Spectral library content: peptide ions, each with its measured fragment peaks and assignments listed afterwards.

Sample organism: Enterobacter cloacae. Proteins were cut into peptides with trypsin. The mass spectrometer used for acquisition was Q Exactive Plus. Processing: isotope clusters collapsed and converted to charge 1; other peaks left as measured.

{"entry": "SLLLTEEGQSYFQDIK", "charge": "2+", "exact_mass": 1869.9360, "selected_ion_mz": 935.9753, "peaks": {"129.103": [187, "y1-H2O"], "130.065": 82, "130.086": [80, "y1-NH3"], "136.076": [455, "imm Y"], "147.113": [159, "y1"], "159.092": 121, "173.129": [421, "a2"], "175.119": 297, "187.087": 83, "197.129": [111, "internal LT-H2O"], "199.180": [148, "internal LL-CO"], "201.124": [882, "b2"], "215.140": [119, "internal LT"], "227.176": [115, "internal LL"], "240.171": 89, "260.197": [158, "y2"], "262.087": 80, "269.186": 91, "279.099": 112, "296.198": [85, "b3-H2O"], "314.208": [906, "b3"], "338.184": 98, "348.120": 141, "366.133": 88, "375.225": [120, "y3"], "391.163": [92, "internal FQD"], "427.294": [76, "b4"], "460.242": 71, "503.286": [148, "y4"], "526.291": 73, "566.269": 203, "650.356": [287, "y5"], "675.361": 92, "738.390": 288, "746.411": 375, "811.359": 82, "813.418": [214, "y6"], "900.451": [462, "y7"], "918.467": 314, "923.453": 91, "928.416": 80, "958.422": 153, "994.493": 183, "1011.485": [109, "y8-NH3"], "1028.510": [146, "y8"], "1031.551": 151, "1068.495": [81, "y9-NH3"], "1085.529": [702, "y9"], "1087.552": 101, "1096.540": 81, "1156.538": 132, "1163.596": 94, "1195.615": 77, "1196.582": 93, "1197.560": 89, "1214.573": [573, "y10"], "1255.585": 116, "1343.620": [503, "y11"], "1428.687": 99, "1430.687": 89, "1444.661": [999, "y12"], "1557.751": [273, "y13"], "1871.053": 802, "2323.171": 163}}
How sure: 99%

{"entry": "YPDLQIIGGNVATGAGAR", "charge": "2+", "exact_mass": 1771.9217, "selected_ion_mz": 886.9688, "peaks": {"127.086": 19, "129.102": 31, "136.076": [107, "imm Y"], "159.091": 16, "175.119": [70, "y1"], "201.123": 27, "213.087": [109, "internal PD"], "214.154": [16, "internal LQ-CO"], "233.129": [45, "a2"], "242.150": [49, "internal LQ"], "261.124": [28, "b2"], "303.178": [121, "y3"], "326.172": [132, "internal PDL"], "343.198": 22, "355.235": [27, "internal LQI"], "357.179": [35, "internal DLQ"], "358.140": [16, "b3-H2O"], "376.151": [202, "b3"], "431.235": [32, "y5"], "454.230": [195, "internal PDLQ"], "461.240": [111, "a4"], "489.237": [95, "b4"], "506.264": 69, "532.289": [39, "y6"], "539.321": 22, "550.293": 25, "567.316": [126, "internal PDLQI"], "572.277": 26, "589.305": [44, "a5"], "599.285": [20, "b5-H2O"], "600.271": [58, "b5-NH3"], "602.327": 20, "603.325": [89, "y7"], "617.294": [212, "b5"], "680.401": [42, "internal PDLQII"], "685.355": 35, "688.374": 33, "689.363": 28, "702.387": [163, "y8"], "713.358": [28, "b6-NH3"], "730.380": [180, "b6"], "802.444": 24, "805.442": [35, "y17²⁺"], "815.468": [21, "a7"], "816.431": [43, "y9"], "843.461": [40, "b7"], "872.492": 20, "873.458": [206, "y10"], "877.962": [31, "parent-H2O²⁺"], "930.477": [999, "y11"], "943.536": 29, "944.518": 41, "1026.533": [17, "y12-NH3"], "1043.562": [933, "y12"], "1057.607": 17, "1156.646": [539, "y13"], "1267.676": [49, "y14-NH3"], "1284.707": [290, "y14"], "1309.666": 58, "1397.790": [59, "y15"], "1512.816": [63, "y16"], "1514.818": 24, "1610.860": 28, "1772.931": [330, "parent"]}}
How sure: 99%